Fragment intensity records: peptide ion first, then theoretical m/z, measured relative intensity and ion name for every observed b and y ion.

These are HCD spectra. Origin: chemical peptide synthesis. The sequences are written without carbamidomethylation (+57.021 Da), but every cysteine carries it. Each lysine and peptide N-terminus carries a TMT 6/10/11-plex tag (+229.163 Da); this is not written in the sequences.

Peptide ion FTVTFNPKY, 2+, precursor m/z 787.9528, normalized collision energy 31
m/z=377.239 | ab=360 | ann=b1
m/z=478.286 | ab=340 | ann=b2
m/z=539.339 | ab=50 | ann=y2
m/z=577.355 | ab=380 | ann=b3
m/z=636.392 | ab=1000 | ann=y3
m/z=678.402 | ab=370 | ann=b4
m/z=697.416 | ab=660 | ann=b8++
m/z=750.435 | ab=410 | ann=y4
m/z=825.471 | ab=290 | ann=b5
m/z=897.503 | ab=280 | ann=y5
m/z=939.514 | ab=750 | ann=b6
m/z=998.551 | ab=520 | ann=y6
m/z=1036.567 | ab=30 | ann=b7
m/z=1097.619 | ab=240 | ann=y7
m/z=1198.667 | ab=460 | ann=y8

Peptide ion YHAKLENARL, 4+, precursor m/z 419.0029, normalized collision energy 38
m/z=132.102 | ab=10 | ann=y1
m/z=265.650 | ab=1000 | ann=b2++
m/z=288.203 | ab=20 | ann=y2
m/z=301.168 | ab=160 | ann=b3++
m/z=301.666 | ab=50 | ann=y5++
m/z=320.201 | ab=280 | ann=b4+++
m/z=357.895 | ab=30 | ann=b5+++
m/z=358.227 | ab=20 | ann=y7+++
m/z=359.240 | ab=70 | ann=y3
m/z=393.234 | ab=640 | ann=b1
m/z=400.910 | ab=30 | ann=b6+++
m/z=427.593 | ab=10 | ann=y9+++
m/z=438.924 | ab=20 | ann=b7+++
m/z=473.283 | ab=210 | ann=y4
m/z=479.797 | ab=210 | ann=b4++
m/z=530.292 | ab=360 | ann=b2
m/z=536.339 | ab=20 | ann=b5++
m/z=536.837 | ab=180 | ann=y7++
m/z=572.356 | ab=140 | ann=y8++
m/z=601.330 | ab=20 | ann=b3
m/z=602.326 | ab=230 | ann=y5
m/z=715.410 | ab=100 | ann=y6

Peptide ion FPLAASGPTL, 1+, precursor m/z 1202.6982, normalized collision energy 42
m/z=233.150 | ab=50 | ann=y2
m/z=330.202 | ab=80 | ann=y3
m/z=377.239 | ab=1000 | ann=b1
m/z=387.224 | ab=10 | ann=y4
m/z=474.291 | ab=250 | ann=b2
m/z=587.375 | ab=290 | ann=b3
m/z=658.413 | ab=190 | ann=b4
m/z=729.450 | ab=50 | ann=b5
m/z=816.482 | ab=20 | ann=b6

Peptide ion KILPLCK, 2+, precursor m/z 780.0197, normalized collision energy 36
m/z=376.276 | ab=270 | ann=y1
m/z=512.370 | ab=30 | ann=b5++
m/z=536.306 | ab=210 | ann=y2
m/z=587.428 | ab=620 | ann=b1
m/z=592.385 | ab=10 | ann=b6++
m/z=649.390 | ab=40 | ann=y3
m/z=700.512 | ab=470 | ann=b2
m/z=746.443 | ab=1000 | ann=y4
m/z=813.596 | ab=690 | ann=b3
m/z=859.527 | ab=330 | ann=y5
m/z=910.649 | ab=20 | ann=b4
m/z=972.611 | ab=260 | ann=y6
m/z=1023.733 | ab=110 | ann=b5
m/z=1183.764 | ab=60 | ann=b6